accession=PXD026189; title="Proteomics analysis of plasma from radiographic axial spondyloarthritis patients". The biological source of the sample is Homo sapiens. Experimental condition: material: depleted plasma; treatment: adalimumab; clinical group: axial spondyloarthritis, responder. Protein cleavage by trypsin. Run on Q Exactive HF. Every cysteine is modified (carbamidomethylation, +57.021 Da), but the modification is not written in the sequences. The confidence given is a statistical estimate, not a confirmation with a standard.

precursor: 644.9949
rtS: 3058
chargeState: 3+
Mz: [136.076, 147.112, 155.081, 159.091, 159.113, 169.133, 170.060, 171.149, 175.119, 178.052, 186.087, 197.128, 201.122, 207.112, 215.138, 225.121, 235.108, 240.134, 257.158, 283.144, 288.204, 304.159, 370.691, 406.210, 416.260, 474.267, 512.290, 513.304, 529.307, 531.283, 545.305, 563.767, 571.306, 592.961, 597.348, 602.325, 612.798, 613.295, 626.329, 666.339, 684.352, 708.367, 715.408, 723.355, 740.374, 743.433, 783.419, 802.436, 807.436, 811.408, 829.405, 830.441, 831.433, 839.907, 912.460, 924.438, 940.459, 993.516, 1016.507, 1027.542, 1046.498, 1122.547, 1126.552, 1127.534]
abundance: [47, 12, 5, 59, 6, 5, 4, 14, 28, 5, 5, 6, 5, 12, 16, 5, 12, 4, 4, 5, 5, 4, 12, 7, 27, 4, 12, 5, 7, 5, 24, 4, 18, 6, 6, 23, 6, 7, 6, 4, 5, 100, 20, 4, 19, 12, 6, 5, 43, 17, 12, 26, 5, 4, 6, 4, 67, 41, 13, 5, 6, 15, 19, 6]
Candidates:
  RNLQNNAEWVYQ(+0.98)GAIR, high, 99%
Modifications: deamidation on Q12
Formula: C84H129N27O26
Precursor mass error: +1.4 ppm
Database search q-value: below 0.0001
Protein match: Apolipoprotein B-100 (APOB, P04114)
Protein positions: 4106-4121
Taxon: Homo sapiens
Order not fixed by the main ion series: N2-Q4, G13-A14
Peak identities: {"708.367": "y6", "940.459": "b8", "159.091": "Imm-W", "136.076": "Imm-Y", "807.436": "y7", "993.516": "y8", "175.119": "y1", "416.260": "y4", "545.305": "y5", "1126.552": "b9", "740.374": "b6", "811.408": "b7", "1122.547": "y9", "512.290": "b4", "370.691": "b6^2+", "406.210": "b7^2+", "613.295": "b10^2+", "783.419": "a7", "626.329": "b5", "912.460": "a8", "592.961": "y15^3+", "288.204": "y2", "186.087": "internal NA", "723.355": "b6-NH3", "563.767": "b9^2+"}